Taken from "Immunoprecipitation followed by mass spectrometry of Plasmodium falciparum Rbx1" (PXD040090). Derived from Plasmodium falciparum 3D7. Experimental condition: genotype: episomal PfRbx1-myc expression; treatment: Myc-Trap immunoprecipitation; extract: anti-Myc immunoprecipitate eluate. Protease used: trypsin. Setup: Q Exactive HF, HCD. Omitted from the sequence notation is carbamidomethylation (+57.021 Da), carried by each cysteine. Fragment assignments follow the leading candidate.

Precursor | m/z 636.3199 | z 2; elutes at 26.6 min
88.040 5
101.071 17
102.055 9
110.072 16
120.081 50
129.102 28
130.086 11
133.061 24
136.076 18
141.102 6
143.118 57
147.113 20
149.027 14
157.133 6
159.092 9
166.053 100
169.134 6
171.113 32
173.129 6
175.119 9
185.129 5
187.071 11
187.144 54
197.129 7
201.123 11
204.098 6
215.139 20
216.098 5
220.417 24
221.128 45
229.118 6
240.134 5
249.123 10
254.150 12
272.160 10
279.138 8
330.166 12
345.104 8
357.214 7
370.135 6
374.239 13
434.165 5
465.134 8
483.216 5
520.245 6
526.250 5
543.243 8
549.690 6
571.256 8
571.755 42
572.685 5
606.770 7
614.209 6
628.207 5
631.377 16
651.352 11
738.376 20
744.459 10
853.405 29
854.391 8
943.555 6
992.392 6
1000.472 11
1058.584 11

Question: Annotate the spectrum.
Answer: 147.113 = y1 +K | 374.239 = y3 +NL | 651.352 = y6 +GGY | 738.376 = y7 +S | 853.405 = y8 +D | 1000.472 = y9 +F | 171.113 = b2 +GI | 272.160 = b3 +T | 129.102 = y1-H2O | 130.086 = y1-NH3 | 357.214 = y3-NH3 | 254.150 = b3-H2O | 143.118 = a2 | 88.040 = immonium D | 120.081 = immonium F | 136.076 = immonium Y

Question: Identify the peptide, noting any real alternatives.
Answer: {"GITFDSGGYNLK": 0.99}